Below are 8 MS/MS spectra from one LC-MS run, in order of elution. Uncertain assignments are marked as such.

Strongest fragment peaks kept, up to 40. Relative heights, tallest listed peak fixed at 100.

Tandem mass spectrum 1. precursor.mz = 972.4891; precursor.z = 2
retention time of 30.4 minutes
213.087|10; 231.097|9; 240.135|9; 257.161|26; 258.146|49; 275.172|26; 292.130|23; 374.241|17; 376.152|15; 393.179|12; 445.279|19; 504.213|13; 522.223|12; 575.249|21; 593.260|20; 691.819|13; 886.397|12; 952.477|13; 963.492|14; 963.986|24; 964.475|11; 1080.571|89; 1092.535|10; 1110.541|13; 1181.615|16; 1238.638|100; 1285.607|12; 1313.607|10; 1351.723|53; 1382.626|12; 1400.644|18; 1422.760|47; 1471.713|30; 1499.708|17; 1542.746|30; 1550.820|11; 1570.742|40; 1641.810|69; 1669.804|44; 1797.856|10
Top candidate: no confident match

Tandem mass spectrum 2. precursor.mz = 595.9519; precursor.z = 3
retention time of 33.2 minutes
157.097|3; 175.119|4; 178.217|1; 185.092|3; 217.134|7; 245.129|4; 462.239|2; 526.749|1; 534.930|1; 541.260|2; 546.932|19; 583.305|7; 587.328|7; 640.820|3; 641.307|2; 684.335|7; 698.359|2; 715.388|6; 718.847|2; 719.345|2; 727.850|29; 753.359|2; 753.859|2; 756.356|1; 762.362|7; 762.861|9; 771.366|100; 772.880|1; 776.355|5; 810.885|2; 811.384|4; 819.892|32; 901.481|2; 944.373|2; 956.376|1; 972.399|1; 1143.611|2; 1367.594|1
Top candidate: FPSSSDLESVQGNIQR plus a sodium ion in place of a proton (+21.982 Da), site not determined [probable]
Assignments:
157.097|3 <internal PS-CO>; 175.119|4 <y1>; 178.217|1 <none>; 185.092|3 <internal PS>; 217.134|7 <a2>; 245.129|4 <b2>; 462.239|2 <none>; 526.749|1 <none>; 534.930|1 <none>; 541.260|2 <none>; 546.932|19 <y15 3+>; 583.305|7 <y10 2+>; 587.328|7 <y5>; 640.820|3 <y11 2+>; 641.307|2 <none>; 684.335|7 <y12 2+>; 698.359|2 <y6-NH3>; 715.388|6 <y6>; 718.847|2 <y13-H2O 2+>; 719.345|2 <y13-NH3 2+>; 727.850|29 <y13 2+>; 753.359|2 <none>; 753.859|2 <none>; 756.356|1 <none>; 762.362|7 <y14-H2O 2+>; 762.861|9 <y14-NH3 2+>; 771.366|100 <y14 2+>; 772.880|1 <none>; 776.355|5 <none>; 810.885|2 <y15-H2O 2+>; 811.384|4 <y15-NH3 2+>; 819.892|32 <y15 2+>; 901.481|2 <y8>; 944.373|2 <none>; 956.376|1 <none>; 972.399|1 <b9>; 1143.611|2 <none>; 1367.594|1 <none>

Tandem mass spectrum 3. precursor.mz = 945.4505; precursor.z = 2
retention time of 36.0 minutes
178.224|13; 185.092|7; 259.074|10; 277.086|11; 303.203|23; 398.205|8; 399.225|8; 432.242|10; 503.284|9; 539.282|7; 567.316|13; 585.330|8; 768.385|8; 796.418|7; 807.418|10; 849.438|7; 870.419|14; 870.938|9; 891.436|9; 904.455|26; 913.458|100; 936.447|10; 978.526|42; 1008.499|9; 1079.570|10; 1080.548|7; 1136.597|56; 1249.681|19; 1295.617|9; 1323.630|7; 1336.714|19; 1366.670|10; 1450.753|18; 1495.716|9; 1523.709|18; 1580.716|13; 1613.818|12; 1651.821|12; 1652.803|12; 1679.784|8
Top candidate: no reliable match

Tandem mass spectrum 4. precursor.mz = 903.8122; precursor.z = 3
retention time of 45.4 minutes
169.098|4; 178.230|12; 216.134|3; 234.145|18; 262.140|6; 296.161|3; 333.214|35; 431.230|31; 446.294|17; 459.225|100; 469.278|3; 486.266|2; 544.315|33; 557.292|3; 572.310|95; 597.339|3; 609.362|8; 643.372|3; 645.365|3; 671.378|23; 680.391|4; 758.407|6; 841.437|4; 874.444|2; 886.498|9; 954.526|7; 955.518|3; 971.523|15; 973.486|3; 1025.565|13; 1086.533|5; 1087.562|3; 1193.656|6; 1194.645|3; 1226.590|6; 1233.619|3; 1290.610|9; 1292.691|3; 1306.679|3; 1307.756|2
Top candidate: no peptide assigned

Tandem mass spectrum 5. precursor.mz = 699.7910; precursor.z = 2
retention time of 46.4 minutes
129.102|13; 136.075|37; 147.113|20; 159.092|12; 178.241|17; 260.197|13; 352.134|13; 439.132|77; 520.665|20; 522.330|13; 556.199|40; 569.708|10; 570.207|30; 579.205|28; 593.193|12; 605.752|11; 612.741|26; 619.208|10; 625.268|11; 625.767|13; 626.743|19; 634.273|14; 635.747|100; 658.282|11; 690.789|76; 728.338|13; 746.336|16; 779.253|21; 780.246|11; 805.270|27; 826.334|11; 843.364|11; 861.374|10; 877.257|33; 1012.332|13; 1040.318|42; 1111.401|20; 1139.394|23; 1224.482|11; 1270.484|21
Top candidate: MGYWDADYVIK with a calcium ion in place of two protons (+37.947 Da); the site is not settled [probable]
Assignments:
129.102|13 <y1-H2O>; 136.075|37 <Imm-Y>; 147.113|20 <y1>; 159.092|12 <Imm-W>; 178.241|17 <none>; 260.197|13 <y2>; 352.134|13 <b3>; 439.132|77 <none>; 520.665|20 <none>; 522.330|13 <y4>; 556.199|40 <none>; 569.708|10 <none>; 570.207|30 <none>; 579.205|28 <none>; 593.193|12 <none>; 605.752|11 <y9 2+>; 612.741|26 <none>; 619.208|10 <none>; 625.268|11 <y10-H2O 2+>; 625.767|13 <y10-NH3 2+>; 626.743|19 <none>; 634.273|14 <y10 2+>; 635.747|100 <none>; 658.282|11 <y5-NH3>; 690.789|76 <prec-H2O 2+>; 728.338|13 <y6-H2O>; 746.336|16 <y6>; 779.253|21 <none>; 780.246|11 <none>; 805.270|27 <none>; 826.334|11 <none>; 843.364|11 <y7-H2O>; 861.374|10 <y7>; 877.257|33 <b7>; 1012.332|13 <none>; 1040.318|42 <b8>; 1111.401|20 <none>; 1139.394|23 <b9>; 1224.482|11 <none>; 1270.484|21 <none>

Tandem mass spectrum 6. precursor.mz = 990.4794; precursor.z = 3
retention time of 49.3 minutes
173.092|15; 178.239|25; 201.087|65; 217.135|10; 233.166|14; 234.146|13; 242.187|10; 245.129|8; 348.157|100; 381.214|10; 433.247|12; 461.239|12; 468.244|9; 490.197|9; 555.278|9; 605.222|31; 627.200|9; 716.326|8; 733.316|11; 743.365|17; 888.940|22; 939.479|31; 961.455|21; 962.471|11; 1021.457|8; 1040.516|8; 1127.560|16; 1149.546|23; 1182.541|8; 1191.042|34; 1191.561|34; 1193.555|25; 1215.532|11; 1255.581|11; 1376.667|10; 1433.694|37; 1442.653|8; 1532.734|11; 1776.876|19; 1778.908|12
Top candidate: unassigned

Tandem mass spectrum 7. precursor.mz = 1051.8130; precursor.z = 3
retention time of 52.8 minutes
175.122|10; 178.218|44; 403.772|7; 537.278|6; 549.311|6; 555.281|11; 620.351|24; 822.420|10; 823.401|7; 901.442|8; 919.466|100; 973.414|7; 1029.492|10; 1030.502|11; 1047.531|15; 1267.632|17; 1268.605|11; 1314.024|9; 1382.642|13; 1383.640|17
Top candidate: SSPTSLYSADLSSMENVDGYQPSDAGGFIR isolated at M+2 [probable]
Modified residues: none
Matched intensity: 76%
Assignments:
175.122|10 <y1>; 178.218|44 <none>; 403.772|7 <none>; 537.278|6 <none>; 549.311|6 <y5>; 555.281|11 <b6-H2O>; 620.351|24 <y6>; 822.420|10 <y8>; 823.401|7 <b8>; 901.442|8 <y9-H2O>; 919.466|100 <y9>; 973.414|7 <none>; 1029.492|10 <y10-H2O>; 1030.502|11 <y10-NH3>; 1047.531|15 <y10>; 1267.632|17 <y12>; 1268.605|11 <none>; 1314.024|9 <none>; 1382.642|13 <y13>; 1383.640|17 <y13 isotope>

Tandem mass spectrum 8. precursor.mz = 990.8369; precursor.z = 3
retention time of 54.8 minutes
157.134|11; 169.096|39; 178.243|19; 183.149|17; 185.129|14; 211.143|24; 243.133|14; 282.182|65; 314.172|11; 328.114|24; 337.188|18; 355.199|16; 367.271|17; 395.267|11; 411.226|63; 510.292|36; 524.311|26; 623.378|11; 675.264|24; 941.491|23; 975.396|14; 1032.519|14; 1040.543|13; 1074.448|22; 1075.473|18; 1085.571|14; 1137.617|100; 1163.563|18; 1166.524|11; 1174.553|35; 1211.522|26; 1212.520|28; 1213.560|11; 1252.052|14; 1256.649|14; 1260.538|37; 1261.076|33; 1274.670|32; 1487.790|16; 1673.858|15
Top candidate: IPAVE(+14.02)VPDDFAEWNVHPVGYATTTSIK [unlikely]
Assignments:
157.134|11 <none>; 169.096|39 <internal PA>; 178.243|19 <none>; 183.149|17 <a2>; 185.129|14 <none>; 211.143|24 <b2>; 243.133|14 <internal VE(+14.02)>; 282.182|65 <b3>; 314.172|11 <internal AVE(+14.02)>; 328.114|24 <internal PDD>; 337.188|18 <none>; 355.199|16 <none>; 367.271|17 <none>; 395.267|11 <none>; 411.226|63 <internal PAVE(+14.02)>; 510.292|36 <internal PAVE(+14.02)V>; 524.311|26 <b5>; 623.378|11 <b6>; 675.264|24 <internal PDDFAE>; 941.491|23 <y9>; 975.396|14 <none>; 1032.519|14 <none>; 1040.543|13 <y10>; 1074.448|22 <none>; 1075.473|18 <none>; 1085.571|14 <none>; 1137.617|100 <y11>; 1163.563|18 <none>; 1166.524|11 <none>; 1174.553|35 <y21 2+>; 1211.522|26 <none>; 1212.520|28 <none>; 1213.560|11 <none>; 1252.052|14 <none>; 1256.649|14 <y12-H2O>; 1260.538|37 <none>; 1261.076|33 <none>; 1274.670|32 <y12>; 1487.790|16 <y14>; 1673.858|15 <y15>

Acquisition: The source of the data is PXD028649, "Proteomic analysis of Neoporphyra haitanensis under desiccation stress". organism=Pyropia haitanensis. Sample details: material: thalli; treatment: desiccation to 5% relative water content. Proteins were subjected to digestion with trypsin. Instrument = Orbitrap Fusion Lumos; fragmentation = HCD.